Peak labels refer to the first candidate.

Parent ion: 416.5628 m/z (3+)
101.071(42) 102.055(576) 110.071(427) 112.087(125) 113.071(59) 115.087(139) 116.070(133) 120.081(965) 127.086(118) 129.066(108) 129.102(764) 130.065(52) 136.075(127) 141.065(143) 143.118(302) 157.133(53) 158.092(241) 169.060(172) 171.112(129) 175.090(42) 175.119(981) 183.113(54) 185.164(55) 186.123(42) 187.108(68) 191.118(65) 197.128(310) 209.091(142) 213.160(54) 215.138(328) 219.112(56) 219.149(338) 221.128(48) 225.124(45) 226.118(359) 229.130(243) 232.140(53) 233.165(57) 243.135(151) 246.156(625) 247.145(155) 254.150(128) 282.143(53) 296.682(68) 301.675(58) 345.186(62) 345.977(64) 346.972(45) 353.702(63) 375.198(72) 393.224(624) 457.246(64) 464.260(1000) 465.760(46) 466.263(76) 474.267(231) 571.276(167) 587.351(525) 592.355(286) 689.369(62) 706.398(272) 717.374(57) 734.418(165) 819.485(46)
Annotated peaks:
y1+ +R	175.119
y2+ +A	246.156
y3+ +F	393.224
y4+ +A	464.260
y5+ +K	592.355
y5++	296.682
y6+ +N	706.398
y6++	353.702
y7+ +L	819.485
y1-NH3+	158.092
y2-NH3+	229.130
y6-NH3+	689.369
y6-NH3++	345.186
y8-H2O++	465.760
b2-H2O+	169.060
b3-H2O+	282.143
a1+	102.055
internal GL-CO	143.118
internal GL	171.112
internal AF-CO	191.118
internal LE-CO	215.138
internal AF	219.112
internal LE-H2O	225.124
internal LE	243.135
Imm-R-NH3	112.087
Imm-F	120.081
Shortlist: {"EGLELNKAFAR": "confident"}
PTMs: none
Theoretical neutral mass: 1246.6670 Da
Explained intensity: 58%
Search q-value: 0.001
Neutral mass: 1246.667 Da

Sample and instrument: Sample species: Hyphomicrobium sp. MC8b. Recorded for this sample: strain: MC8b; material: cells; medium: mineral minimal medium; time: exponential phase; genome: PRJEB40967. Protease used: trypsin. Analysis was carried out on Q Exactive HF.